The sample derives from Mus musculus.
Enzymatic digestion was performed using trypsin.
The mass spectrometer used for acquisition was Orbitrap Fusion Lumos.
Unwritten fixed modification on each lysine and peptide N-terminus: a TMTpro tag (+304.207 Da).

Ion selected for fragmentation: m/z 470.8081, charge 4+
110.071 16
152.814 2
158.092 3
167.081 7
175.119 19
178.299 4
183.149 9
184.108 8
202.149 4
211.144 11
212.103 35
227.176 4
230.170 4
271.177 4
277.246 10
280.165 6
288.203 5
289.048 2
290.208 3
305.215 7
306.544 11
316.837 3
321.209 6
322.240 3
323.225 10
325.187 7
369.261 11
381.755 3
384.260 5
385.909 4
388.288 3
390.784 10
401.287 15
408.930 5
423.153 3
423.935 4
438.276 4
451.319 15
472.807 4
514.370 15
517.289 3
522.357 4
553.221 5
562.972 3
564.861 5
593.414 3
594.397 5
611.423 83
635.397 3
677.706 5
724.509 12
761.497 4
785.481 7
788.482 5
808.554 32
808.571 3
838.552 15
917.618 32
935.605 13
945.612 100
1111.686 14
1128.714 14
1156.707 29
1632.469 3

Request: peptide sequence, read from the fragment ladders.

Charge 4+ and m/z 470.8081 put the neutral mass of the precursor at 1879.203 Da.

Start at 19.018 (water plus a proton) and follow the y series from the C-terminus:
y1 175.119: +156.101 = R
y2 288.203: +113.084 = L/I
y3 401.287: +113.084 = L/I
y4 514.370: +113.083 = L/I
y5 611.423: +97.053 = P
y6 724.509: +113.086 = L/I
y7 838.552: +114.043 = N
y8 935.605: +97.053 = P
Subtract the last y ion from the whole peptide (MH+): 944.61 = a gap that this step does not resolve

b-ion series, N-terminus onward, starting at 1.007 (a proton):
b2 808.554: +807.547 = a gap (could be A + K(+304.21), after taking off the terminal +304.21, in either order)
b3 945.612: +137.058 = H
b5 1156.707: +211.095 = a gap (could be N + P, in either order)

Sequence with mass gaps: <gap 807.547>HPNLPLLLR. L stands for leucine or isoleucine, which have the same mass.

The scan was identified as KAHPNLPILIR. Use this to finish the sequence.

807.547: (tmtpro)-K(tmtpro)A, 807.546 by calculation
The peptide's calculated mass is 1879.202 Da.

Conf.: 99%
Peak annotations: imm. H 110.071; y1-NH3 158.092; y1 175.119; int(LP-CO) 183.149; int(PN-CO) 184.108; int(LP) 211.144; int(PN) 212.103; int(IL) 227.176; y2-NH3 271.177; y2 288.203; intact tag 305.215; int(PNL) 325.187; b1^2 369.261; y3-NH3 384.260; y3 401.287; b6^3 423.935; y4 514.370; y5-NH3 594.397; y5 611.423; b6^2 635.397; y6 724.509; b2 808.554; y7 838.552; a3 917.618; y8 935.605; b3 945.612; a5 1128.714; b5 1156.707